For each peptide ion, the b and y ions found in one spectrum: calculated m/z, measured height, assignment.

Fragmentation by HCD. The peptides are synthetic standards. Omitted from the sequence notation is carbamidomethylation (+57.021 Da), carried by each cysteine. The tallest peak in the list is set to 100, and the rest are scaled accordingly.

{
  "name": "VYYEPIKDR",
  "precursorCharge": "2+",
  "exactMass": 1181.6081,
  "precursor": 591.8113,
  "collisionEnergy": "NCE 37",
  "productMz": [175.119, 263.139, 290.146, 314.692, 418.241, 426.202, 460.745, 531.325, 542.277, 628.378, 757.420, 920.484, 1083.547],
  "relInt": [29, 32, 4, 19, 10, 4, 2, 5, 4, 100, 24, 57, 12],
  "label": ["y1", "b2", "y2", "y5^2", "y3", "b3", "y7^2", "y4", "y8^2", "y5", "y6", "y7", "y8"]
}

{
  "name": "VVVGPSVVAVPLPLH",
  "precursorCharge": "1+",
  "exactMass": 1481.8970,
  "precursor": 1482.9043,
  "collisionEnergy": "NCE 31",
  "productMz": [156.077, 269.161, 366.214, 479.298, 539.319, 576.350, 638.387, 675.419, 737.456, 746.456, 808.493, 845.524, 907.561],
  "relInt": [34, 4, 100, 7, 15, 89, 14, 14, 10, 8, 29, 8, 10],
  "label": ["y1", "y2", "y3", "y4", "b6", "y5", "b7", "y6", "b8", "y7", "b9", "y8", "b10"]
}

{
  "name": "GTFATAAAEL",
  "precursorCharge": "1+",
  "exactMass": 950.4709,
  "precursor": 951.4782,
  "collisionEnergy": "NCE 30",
  "productMz": [132.102, 306.145, 377.182, 478.230, 549.267, 620.304, 691.341],
  "relInt": [27, 45, 73, 100, 67, 94, 47],
  "label": ["y1", "b3", "b4", "b5", "b6", "b7", "b8"]
}

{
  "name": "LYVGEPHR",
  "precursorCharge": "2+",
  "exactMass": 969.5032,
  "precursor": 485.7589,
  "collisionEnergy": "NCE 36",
  "productMz": [175.119, 277.155, 312.178, 347.685, 409.231, 538.273, 595.295, 694.363, 857.426],
  "relInt": [28, 30, 3, 2, 64, 6, 80, 100, 21],
  "label": ["y1", "b2", "y2", "y6^2", "y3", "y4", "y5", "y6", "y7"]
}

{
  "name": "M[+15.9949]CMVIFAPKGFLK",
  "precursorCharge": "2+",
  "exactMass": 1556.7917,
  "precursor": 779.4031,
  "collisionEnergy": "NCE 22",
  "productMz": [147.113, 260.197, 308.073, 439.114, 538.182, 651.266, 689.434, 705.885, 760.472, 798.335, 869.372, 907.540, 1020.624, 1119.693, 1250.733, 1298.609, 1411.693],
  "relInt": [24, 11, 52, 55, 76, 47, 43, 9, 40, 25, 20, 75, 100, 46, 30, 9, 15],
  "label": ["y1", "y2", "b2", "b3", "b4", "b5", "y6", "y12^2", "y7", "b6", "b7", "y8", "y9", "y10", "y11", "b11", "b12"]
}

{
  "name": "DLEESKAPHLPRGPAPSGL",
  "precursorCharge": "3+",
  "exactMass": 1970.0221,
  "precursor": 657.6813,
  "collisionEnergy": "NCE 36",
  "productMz": [132.102, 189.123, 229.118, 276.155, 358.161, 373.208, 426.240, 444.245, 487.203, 504.243, 541.298, 551.312, 560.785, 574.235, 598.320, 599.838, 635.357, 687.362, 699.404, 715.873, 742.920, 754.421, 764.399, 773.368, 799.918, 807.442, 851.473, 870.420, 871.963, 891.960, 920.471, 964.557, 1007.479, 1101.616, 1120.563, 1198.669, 1269.706],
  "relInt": [31, 31, 64, 8, 21, 36, 2, 2, 9, 23, 2, 9, 2, 5, 3, 16, 9, 1, 5, 1, 14, 3, 3, 15, 23, 13, 100, 6, 17, 3, 5, 18, 5, 5, 3, 27, 5],
  "label": ["y1", "y2", "b2", "y3", "b3", "y4", "y9^2", "y5", "b4", "b9^2", "y6", "y11^2", "b10^2", "b5", "y7", "y12^2", "y13^2", "b12^2", "y14^2", "b13^2", "y15^2", "y8", "b14^2", "b7", "b15^2", "y16^2", "y9", "b8", "y17^2", "b17^2", "b18^2", "y10", "b9", "y11", "b10", "y12", "y13"]
}

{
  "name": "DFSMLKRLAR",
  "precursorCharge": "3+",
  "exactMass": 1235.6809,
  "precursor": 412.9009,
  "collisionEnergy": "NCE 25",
  "productMz": [175.119, 263.103, 322.222, 350.135, 378.764, 444.284, 487.800, 561.334],
  "relInt": [2, 6, 1, 1, 4, 11, 100, 4],
  "label": ["y1", "b2", "y5^2", "b3", "y6^2", "y7^2", "y8^2", "y9^2"]
}

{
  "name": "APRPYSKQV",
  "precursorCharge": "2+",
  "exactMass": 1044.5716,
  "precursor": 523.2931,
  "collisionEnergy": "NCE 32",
  "productMz": [118.086, 169.097, 246.145, 325.198, 374.240, 400.724, 464.754, 487.775, 585.314, 672.346, 721.388, 800.441, 877.489, 928.500],
  "relInt": [2, 2, 11, 11, 2, 9, 56, 3, 13, 26, 2, 100, 1, 2],
  "label": ["y1", "b2", "y2", "b3", "y3", "b7^2", "b8^2", "y8^2", "b5", "b6", "y6", "b7", "y7", "b8"]
}

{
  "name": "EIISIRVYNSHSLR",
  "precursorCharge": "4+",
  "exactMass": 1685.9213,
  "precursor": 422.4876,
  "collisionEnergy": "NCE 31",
  "productMz": [175.119, 243.134, 256.651, 288.203, 300.167, 357.188, 375.235, 377.872, 415.567, 438.720, 444.577, 482.272, 488.254, 512.294, 566.305, 588.325, 599.326, 622.847, 666.363, 713.369, 722.905],
  "relInt": [12, 2, 10, 4, 6, 2, 28, 2, 8, 2, 100, 40, 2, 11, 4, 1, 6, 5, 30, 3, 2],
  "label": ["y1", "b2", "y4^2", "y2", "y5^2", "y6^2", "y3", "y9^3", "y10^3", "y7^2", "y11^3", "y12^3", "y8^2", "y4", "y9^2", "b10^2", "y5", "y10^2", "y11^2", "y6", "y12^2"]
}

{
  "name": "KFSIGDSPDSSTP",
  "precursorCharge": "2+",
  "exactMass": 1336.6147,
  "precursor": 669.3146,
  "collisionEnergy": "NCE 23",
  "productMz": [116.071, 217.118, 276.171, 363.203, 474.227, 476.287, 517.743, 533.308, 561.259, 611.783, 648.335, 690.294, 735.367, 862.342, 947.447, 1034.479, 1121.511, 1222.559],
  "relInt": [100, 19, 2, 2, 4, 6, 9, 1, 3, 13, 9, 2, 9, 1, 7, 11, 16, 67],
  "label": ["y1", "y2", "b2", "b3", "b9^2", "b4", "b10^2", "b5", "b11^2", "b12^2", "b6", "y7", "b7", "y9", "b9", "b10", "b11", "b12"]
}